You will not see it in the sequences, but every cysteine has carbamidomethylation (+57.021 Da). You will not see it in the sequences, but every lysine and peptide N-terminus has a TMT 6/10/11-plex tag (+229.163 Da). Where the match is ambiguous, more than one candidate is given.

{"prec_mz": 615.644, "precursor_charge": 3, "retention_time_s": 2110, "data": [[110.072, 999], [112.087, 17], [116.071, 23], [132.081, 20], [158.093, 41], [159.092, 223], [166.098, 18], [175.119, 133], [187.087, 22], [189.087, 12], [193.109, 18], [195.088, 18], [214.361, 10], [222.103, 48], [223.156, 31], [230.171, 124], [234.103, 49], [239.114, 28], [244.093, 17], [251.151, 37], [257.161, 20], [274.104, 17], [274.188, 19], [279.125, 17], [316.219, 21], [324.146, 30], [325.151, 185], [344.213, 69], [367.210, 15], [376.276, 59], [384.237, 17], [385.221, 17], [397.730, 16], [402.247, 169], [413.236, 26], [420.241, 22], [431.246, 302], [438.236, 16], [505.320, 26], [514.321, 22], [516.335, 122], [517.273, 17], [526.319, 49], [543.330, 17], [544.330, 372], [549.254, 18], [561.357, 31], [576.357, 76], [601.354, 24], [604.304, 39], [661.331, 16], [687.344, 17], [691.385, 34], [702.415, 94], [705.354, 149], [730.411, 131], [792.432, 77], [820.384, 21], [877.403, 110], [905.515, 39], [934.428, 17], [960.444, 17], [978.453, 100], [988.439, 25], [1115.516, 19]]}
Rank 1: NSLWHTGDTSDQVR (confidence 99%)
Modifications: only the fixed ones
Elemental formula: C75[13C]4H122N23[15N]O27
Matched intensity: 78%
Cleavages seen: 13 of 13
Precursor neutral mass: 1843.910 Da
Stretches of unproven order: none
Explained peaks: 110.07 immonium H | 112.09 immonium R-NH3 | 158.09 y1-NH3 | 159.09 immonium W | 175.12 y1 | 189.09 int. TS | 230.17 intact tag | 239.11 int. HT | 244.09 int. DQ | 257.16 y2-NH3 | 274.10 int. TGD | 274.19 y2 | 316.22 a1 | 324.15 int. WH | 344.21 b1 | 384.24 y3-H2O | 385.22 y3-NH3 | 402.25 y3 | 413.24 b2-H2O | 431.25 b2 | 516.34 a3 | 517.27 y4 | 526.32 b3-H2O | 544.33 b3 | 549.25 y10-H2O 2+ | 604.30 y5 | 687.34 y6-H2O | 702.42 a4 | 705.35 y6 | 730.41 b4 | 820.38 y7 | 877.40 y8 | 960.44 y9-H2O | 978.45 y9 | 1115.52 y10

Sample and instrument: The sample was sourced from Mus musculus. Experimental condition: material: skeletal muscle. Peptides were produced with trypsin as the protease. Recorded on Q Exactive HF.